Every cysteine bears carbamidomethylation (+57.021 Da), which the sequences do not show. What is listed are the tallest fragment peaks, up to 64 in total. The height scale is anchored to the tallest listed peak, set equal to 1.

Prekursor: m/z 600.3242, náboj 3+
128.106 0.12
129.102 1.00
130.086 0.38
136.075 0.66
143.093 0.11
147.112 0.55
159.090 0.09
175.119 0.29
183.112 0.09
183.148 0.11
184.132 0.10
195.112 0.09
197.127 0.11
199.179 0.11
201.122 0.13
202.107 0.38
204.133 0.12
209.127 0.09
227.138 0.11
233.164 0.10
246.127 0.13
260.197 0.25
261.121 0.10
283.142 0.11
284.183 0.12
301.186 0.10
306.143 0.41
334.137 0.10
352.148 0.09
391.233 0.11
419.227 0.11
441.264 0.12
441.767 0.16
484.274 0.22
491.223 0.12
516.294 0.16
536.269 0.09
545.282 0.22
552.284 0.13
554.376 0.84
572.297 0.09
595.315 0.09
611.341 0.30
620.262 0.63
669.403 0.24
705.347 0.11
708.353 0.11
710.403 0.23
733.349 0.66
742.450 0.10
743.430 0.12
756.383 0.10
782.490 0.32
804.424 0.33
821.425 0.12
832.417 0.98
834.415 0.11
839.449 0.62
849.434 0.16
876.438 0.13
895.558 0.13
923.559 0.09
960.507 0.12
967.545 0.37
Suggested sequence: [+42.0106]-RYEEIVKEVSTYIK - likely, 80%
Neutral mass: 1797.951 Da
Annotation: 129.102 -> y1-H2O+, 130.086 -> y1-NH3+, 136.075 -> Imm-Y, 147.112 -> y1+, 260.197 -> y2+, 334.137 -> STY-H2O internal, 352.148 -> STY internal, 484.274 -> y8++, 491.223 -> b3+, 536.269 -> b8-H2O++, 545.282 -> b8++, 611.341 -> y5+, 620.262 -> b4+, 710.403 -> y6+, 733.349 -> b5+, 804.424 -> a6+, 832.417 -> b6+, 839.449 -> y7+, 960.507 -> b7+, 967.545 -> y8+

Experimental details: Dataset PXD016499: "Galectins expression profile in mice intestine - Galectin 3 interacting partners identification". Sample from Mus musculus. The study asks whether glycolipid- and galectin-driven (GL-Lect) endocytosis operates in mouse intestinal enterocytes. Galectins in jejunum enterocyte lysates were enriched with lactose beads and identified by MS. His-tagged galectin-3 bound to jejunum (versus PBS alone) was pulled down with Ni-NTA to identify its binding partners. Conditions of this sample: strain: C57BL/6; material: jejunum enterocytes. Protease: trypsin. Fragmentation was carried out by HCD.